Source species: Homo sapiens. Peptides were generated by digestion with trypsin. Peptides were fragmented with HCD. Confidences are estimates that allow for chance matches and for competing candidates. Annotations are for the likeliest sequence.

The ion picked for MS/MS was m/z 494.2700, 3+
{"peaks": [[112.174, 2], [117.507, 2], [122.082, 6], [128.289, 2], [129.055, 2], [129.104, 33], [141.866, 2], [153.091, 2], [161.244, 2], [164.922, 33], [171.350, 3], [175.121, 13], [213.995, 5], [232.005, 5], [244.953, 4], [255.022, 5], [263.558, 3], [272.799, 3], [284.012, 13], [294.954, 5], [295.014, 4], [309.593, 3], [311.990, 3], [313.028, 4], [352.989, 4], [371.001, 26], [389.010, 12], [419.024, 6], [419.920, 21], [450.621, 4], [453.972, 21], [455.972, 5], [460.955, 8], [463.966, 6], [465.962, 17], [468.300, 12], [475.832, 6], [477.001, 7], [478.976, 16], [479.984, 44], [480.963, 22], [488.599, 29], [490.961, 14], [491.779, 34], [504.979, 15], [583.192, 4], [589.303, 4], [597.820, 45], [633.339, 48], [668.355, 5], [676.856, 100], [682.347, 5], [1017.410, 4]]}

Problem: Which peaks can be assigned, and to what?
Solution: y1 = 175.121, y4 = 468.300, parent-NH3+++ = 488.599, y8++ = 491.779, y10-NH3++ = 589.303, y10++ = 597.820, y11++ = 633.339, y12++ = 676.856

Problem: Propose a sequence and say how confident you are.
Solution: KSAPDTQERPPVR (prob. 0.99)